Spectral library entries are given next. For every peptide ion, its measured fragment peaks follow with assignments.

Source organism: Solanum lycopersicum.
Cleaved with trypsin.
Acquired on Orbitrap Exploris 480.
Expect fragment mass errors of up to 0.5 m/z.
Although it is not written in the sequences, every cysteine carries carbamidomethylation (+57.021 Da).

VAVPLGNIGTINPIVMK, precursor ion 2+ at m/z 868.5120
129.1,15 [y1-H2O]; 136.1,9; 143.1,14 [a2]; 147.1,11 [y1]; 171.1,40 [b2]; 173.2,9; 183.2,48; 199.2,8;
211.1,26; 225.1,9; 235.2,9; 245.1,9; 268.1,23; 278.2,19 [y2]; 310.3,14; 325.2,9;
326.1,10; 336.0,8; 337.1,11; 339.3,11 [a4]; 354.2,11; 365.2,9; 367.1,8 [b4]; 369.1,8;
377.3,18 [y3]; 382.2,38; 383.2,14; 386.1,8; 387.0,9; 405.0,8; 419.1,8; 424.2,12;
438.2,13; 440.3,10; 442.3,8; 450.4,9; 467.3,21; 468.4,11; 470.3,8; 478.3,10;
488.3,9; 489.3,13; 491.4,9; 495.3,20; 510.0,9; 523.3,12; 535.3,14; 539.2,8;
543.3,8; 552.3,14; 568.2,9; 579.3,14; 586.3,9; 587.4,43 [y5]; 595.2,8; 618.4,12;
624.0,8; 635.4,11; 640.4,8; 648.4,10; 652.3,9; 654.5,8; 656.6,8; 678.4,11;
684.3,8 [y6-NH3]; 695.3,9; 696.4,8; 701.4,34 [y6]; 720.0,10; 726.2,8; 731.5,11; 732.5,8;
734.0,48 [y14++]; 749.5,13; 757.4,9; 771.3,9; 814.4,21 [y7]; 825.5,9; 832.4,8; 850.6,13;
863.6,14; 864.5,8; 880.4,28; 881.6,8; 885.3,11; 891.3,8; 915.5,18 [y8]; 940.3,8;
954.5,10 [y9-H2O]; 972.5,100 [y9]; 973.5,30 [y9 13C]; 1006.6,8; 1085.6,27 [y10]; 1086.6,10 [y10 13C]; 1199.7,14 [y11]; 1256.7,43 [y12];
1257.8,22 [y12 13C]; 1369.7,12 [y13]; 1412.7,8; 1466.8,24 [y14]
Conf.: almost certain

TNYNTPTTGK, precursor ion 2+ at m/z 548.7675
129.1,40 [y1-H2O]; 130.1,12; 136.1,57 [imm. Y]; 147.0,13 [y1]; 171.1,21; 172.2,12; 181.0,14; 188.1,19 [a2];
198.1,8 [b2-H2O]; 199.1,22 [b2-NH3]; 204.1,20 [y2]; 207.1,16; 216.0,93 [b2]; 217.1,9; 233.2,9; 249.1,7;
250.1,24; 265.2,9; 272.1,9; 278.1,12; 282.0,12; 284.1,11; 293.7,8; 299.0,6;
300.2,9; 305.2,39 [y3]; 310.2,9; 334.1,16; 335.1,8; 344.1,11; 355.2,7; 357.3,9;
361.1,7 [b3-H2O]; 362.3,12; 379.1,12 [b3]; 388.2,14 [y4-H2O]; 392.0,8; 395.9,14; 400.0,7; 401.0,10;
406.2,26 [y4]; 408.1,9; 413.2,7; 414.1,9; 416.5,12; 417.5,8; 418.8,10; 426.0,7;
431.1,17; 432.1,8; 439.4,10; 441.3,12 [y8++]; 447.7,9; 458.1,9; 459.2,12; 464.1,8;
467.4,8; 468.8,7; 476.1,7 [b4-NH3]; 485.3,16 [y5-H2O]; 486.4,8; 489.8,10; 494.2,9; 496.1,7;
497.2,10; 498.3,8; 503.3,100 [y5]; 504.3,28 [y5 13C]; 513.9,8; 514.9,8; 516.3,9; 518.8,7;
530.4,7; 531.5,17; 532.3,14; 539.8,16 [p-H2O++]; 560.2,7; 577.2,14 [b5-NH3]; 586.3,19 [y6-H2O]; 604.3,59 [y6];
605.3,11 [y6 13C]; 621.2,8; 633.9,8; 700.4,16; 701.3,16; 702.3,8; 718.3,53 [y7]; 719.3,15 [y7 13C];
746.4,9; 804.4,10; 819.2,7; 827.6,7; 861.4,12; 863.4,12 [y8-H2O]; 864.4,9; 881.4,80 [y8];
882.4,24 [y8 13C]; 891.3,9; 961.4,10; 995.4,7 [y9]
Conf.: almost certain

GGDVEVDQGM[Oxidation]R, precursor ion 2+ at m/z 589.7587
136.1,9; 147.1,5; 155.1,6; 156.1,7; 158.1,11 [y1-NH3]; 169.0,7; 175.1,14 [y1]; 183.1,6;
187.0,29; 198.7,5; 201.2,11; 215.1,10; 229.1,14; 230.1,92 [b3]; 231.0,5; 244.0,5;
266.1,13; 269.1,9; 283.1,10; 284.1,16; 298.1,6; 301.1,36 [a4]; 306.1,7; 313.0,5;
314.0,9; 315.1,7; 329.2,26 [b4]; 341.1,15; 344.2,8; 359.1,9; 362.1,5; 379.2,11 [y3];
380.9,6; 383.1,6; 385.2,7; 396.0,5; 399.3,5; 400.9,6; 403.2,5; 409.2,5;
412.1,7; 413.1,9; 415.7,6; 418.3,5; 421.1,16; 422.1,7; 426.1,10; 430.2,14 [a5];
434.4,8; 435.3,6; 440.0,17; 443.2,47; 444.2,9; 458.2,26 [b5]; 466.3,7; 476.7,5;
479.9,6; 489.4,7; 490.2,9 [y4-NH3]; 491.3,7; 492.5,7; 507.2,32 [y4]; 508.3,11 [y4 13C]; 509.3,7;
510.4,5; 512.4,6; 518.0,9; 522.1,6; 523.5,5; 531.3,5; 537.7,8; 540.2,5;
541.3,6; 545.8,5; 553.5,7; 554.5,13; 555.4,6; 557.3,6 [b6]; 558.3,53; 559.1,8;
571.5,12; 572.3,10; 581.0,6; 605.2,5 [y5-NH3]; 622.2,51 [y5]; 623.2,15 [y5 13C]; 657.3,61; 658.2,15;
703.5,6; 721.3,57 [y6]; 722.4,23 [y6 13C]; 768.4,14; 769.3,6; 786.4,100; 787.3,34; 832.4,10;
850.4,75 [y7]; 851.3,21 [y7 13C]; 885.4,12; 949.4,6 [y8]
Conf.: almost certain

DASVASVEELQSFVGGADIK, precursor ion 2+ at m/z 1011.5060
159.0,31 [a2]; 187.1,24 [b2]; 201.2,30; 226.0,23; 243.1,24; 256.1,52 [b3-H2O]; 258.1,48; 259.2,18;
260.2,30 [y2]; 261.3,19; 267.2,23; 274.1,42 [b3]; 283.1,19; 301.1,21; 309.1,19; 311.2,23;
327.0,42; 329.3,21; 341.1,19; 351.1,16; 353.3,19; 355.1,34 [b4-H2O]; 369.2,35; 373.2,31 [b4];
375.1,25 [y3]; 387.1,38; 388.1,17; 396.0,16; 424.1,33; 426.1,32; 440.0,18; 444.2,22 [b5];
445.0,16; 446.2,21 [y4]; 454.1,23; 458.2,24; 472.2,31; 495.1,21; 500.4,20; 503.2,37 [y5];
513.3,35 [b6-H2O]; 514.6,40; 560.3,100 [y6]; 561.2,23 [y6 13C]; 563.9,20; 565.2,17; 571.0,18; 573.2,18;
579.1,84; 579.9,17; 594.1,17; 612.3,26 [b7-H2O]; 617.3,22; 628.8,19; 629.9,30; 636.4,16;
659.3,43 [y7]; 660.4,21 [y7 13C]; 670.2,30; 679.3,16; 680.1,17; 689.3,30; 721.7,16; 747.4,16;
761.5,30; 762.3,26; 765.3,26; 806.5,51 [y8]; 813.4,19; 815.3,18; 870.1,21; 875.4,18;
892.3,19; 893.5,35 [y9]; 894.5,16 [y9 13C]; 895.7,28; 910.5,17; 914.5,17; 966.4,16; 991.9,22;
1004.5,29 [y10-NH3]; 1021.5,46 [y10]; 1117.6,17 [y11-NH3]; 1134.6,49 [y11]; 1135.5,16 [y11 13C]; 1156.7,30; 1157.6,57; 1227.6,18;
1228.7,19; 1255.6,20; 1256.7,22; 1257.7,22; 1263.7,21 [y12]; 1264.7,21; 1392.7,45 [y13]; 1393.7,24 [y13 13C];
1491.7,18 [y14]; 1521.8,42; 1522.8,87; 1523.8,30
Conf.: almost certain

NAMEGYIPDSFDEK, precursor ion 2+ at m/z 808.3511
129.2,4; 136.1,7 [imm. Y]; 141.1,4; 147.1,3 [y1]; 158.0,17 [a2]; 169.1,4 [b2-NH3]; 175.0,3; 185.1,3;
186.1,17 [b2]; 187.1,3; 213.0,5; 233.1,5; 244.2,3; 245.2,3; 258.2,7 [y2-H2O]; 261.1,8;
276.1,6 [y2]; 277.2,3; 282.1,6; 299.1,4 [b3-H2O]; 300.1,10 [b3-NH3]; 304.1,5; 317.1,21 [b3]; 318.1,10;
321.2,8; 322.3,3; 332.1,3; 342.1,3; 350.1,5; 360.0,2; 388.2,3; 391.2,8 [y3];
401.2,3; 410.2,4; 419.2,4; 429.1,5 [b4-NH3]; 443.3,3; 445.2,3; 446.2,3 [b4]; 447.2,4;
453.2,7; 461.1,2; 464.3,3; 473.1,3; 474.1,4; 486.2,4 [b5-NH3]; 498.2,3; 503.3,3 [b5];
509.3,4; 510.2,4; 514.2,3; 517.1,3; 519.2,3; 520.3,2; 534.1,3; 535.3,4;
538.3,6 [y4]; 539.2,4; 544.2,4; 555.2,3; 562.2,22; 563.3,5; 564.3,3; 571.3,3;
573.2,4; 590.3,3; 621.2,3; 625.3,22 [y5]; 626.3,5 [y5 13C]; 638.3,3 [a6]; 649.2,3 [b6-NH3]; 663.2,5;
666.2,3 [b6]; 673.3,3; 675.3,4; 691.2,9; 694.2,18; 709.3,4; 710.2,5; 713.6,6;
714.4,13; 718.3,4; 723.3,2; 740.2,5 [y6]; 790.4,4; 819.4,12 [y7-H2O]; 820.4,3; 837.3,100 [y7];
838.3,31 [y7 13C]; 839.1,3; 866.4,3; 950.5,19 [y8]; 951.4,6 [y8 13C]; 1113.5,6 [y9]; 1114.5,4 [y9 13C]; 1170.6,19 [y10];
1171.5,10 [y10 13C]; 1281.5,6 [y11-H2O]; 1299.6,12 [y11]; 1300.5,5 [y11 13C]
Conf.: almost certain